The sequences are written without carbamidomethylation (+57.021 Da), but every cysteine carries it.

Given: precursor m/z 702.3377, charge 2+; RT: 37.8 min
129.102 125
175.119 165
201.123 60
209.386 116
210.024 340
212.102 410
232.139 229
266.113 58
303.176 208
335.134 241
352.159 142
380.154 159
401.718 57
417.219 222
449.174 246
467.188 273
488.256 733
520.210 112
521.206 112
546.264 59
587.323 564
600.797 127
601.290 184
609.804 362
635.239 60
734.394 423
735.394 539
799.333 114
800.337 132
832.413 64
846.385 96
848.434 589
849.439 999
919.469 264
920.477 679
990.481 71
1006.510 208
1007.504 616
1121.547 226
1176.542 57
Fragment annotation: 175.119 -> y1; 212.102 -> int(PN); 232.139 -> y2; 266.113 -> b3-H2O; 303.176 -> y3; 380.154 -> b4-H2O; 417.219 -> y4; 467.188 -> b5-H2O; 488.256 -> y5; 587.323 -> y6; 734.394 -> y7; 799.333 -> b8-H2O; 848.434 -> y8; 919.469 -> y9; 1006.510 -> y10
Peptide: EGPNSANFVANAGR [0.99]
Modifications: none
Precursor error: +1.4 ppm
Matched intensity: 44%
Cleavages seen: 10 of 13
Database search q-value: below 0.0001
Species: Amycolatopsis mediterranei
Observed mass: 1402.661 Da
Residues the ladder does not order: E1-N4

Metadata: Sample: Amycolatopsis mediterranei S699. Sample details: material: cells. The protein sample was treated with trypsin for digestion. These spectra were measured on Q Exactive.